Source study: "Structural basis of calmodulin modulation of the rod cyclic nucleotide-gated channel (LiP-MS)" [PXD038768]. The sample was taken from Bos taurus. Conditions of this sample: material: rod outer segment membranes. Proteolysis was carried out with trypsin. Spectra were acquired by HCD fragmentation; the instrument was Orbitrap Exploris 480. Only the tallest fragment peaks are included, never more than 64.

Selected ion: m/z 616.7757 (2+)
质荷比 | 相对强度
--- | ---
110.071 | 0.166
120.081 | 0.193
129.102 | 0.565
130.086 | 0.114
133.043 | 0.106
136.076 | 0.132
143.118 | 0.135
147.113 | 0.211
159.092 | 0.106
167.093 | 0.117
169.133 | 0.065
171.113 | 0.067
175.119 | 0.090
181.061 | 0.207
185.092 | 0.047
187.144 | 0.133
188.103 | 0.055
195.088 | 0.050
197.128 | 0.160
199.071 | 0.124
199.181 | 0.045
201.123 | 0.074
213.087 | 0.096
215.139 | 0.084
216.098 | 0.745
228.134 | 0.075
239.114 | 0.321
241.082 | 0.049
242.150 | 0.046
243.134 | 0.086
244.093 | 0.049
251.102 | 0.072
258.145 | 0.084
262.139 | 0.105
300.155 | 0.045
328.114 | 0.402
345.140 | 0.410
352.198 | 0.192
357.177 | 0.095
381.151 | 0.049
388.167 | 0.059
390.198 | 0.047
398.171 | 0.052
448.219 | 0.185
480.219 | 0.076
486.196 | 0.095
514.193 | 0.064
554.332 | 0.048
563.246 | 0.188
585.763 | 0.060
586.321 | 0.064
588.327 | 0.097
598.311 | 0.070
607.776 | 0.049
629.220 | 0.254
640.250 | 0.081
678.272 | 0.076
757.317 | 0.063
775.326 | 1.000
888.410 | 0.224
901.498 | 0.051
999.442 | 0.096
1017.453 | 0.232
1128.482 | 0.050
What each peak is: 129.102 is y1-H2O+, 130.086 is y1-NH3+, 147.113 is y1+, 159.092 is Imm-W, 185.092 is PD-CO internal, 188.103 is a2+, 199.071 is b2-NH3+, 213.087 is PD internal, 215.139 is EL-CO internal, 216.098 is b2+, 243.134 is EL internal, 262.139 is y2+, 328.114 is b3-NH3+, 345.140 is b3+, 388.167 is y6++, 448.219 is y3+, 514.193 is PDDW internal, 563.246 is y4+, 629.220 is PDDWD internal, 678.272 is y5+, 757.317 is y6-H2O+, 775.326 is y6+, 888.410 is y7+, 999.442 is y8-H2O+, 1017.453 is y8+, 1128.482 is y9-NH3+
Top candidate: SQELPDDWDK
Confidence: high, 99%
Not ruled out: -
PTMs: none
Formula: C53H77N13O21
Mass error: +0.9 ppm
Organism: Bos taurus
Peptide ends: one end was not made by the enzyme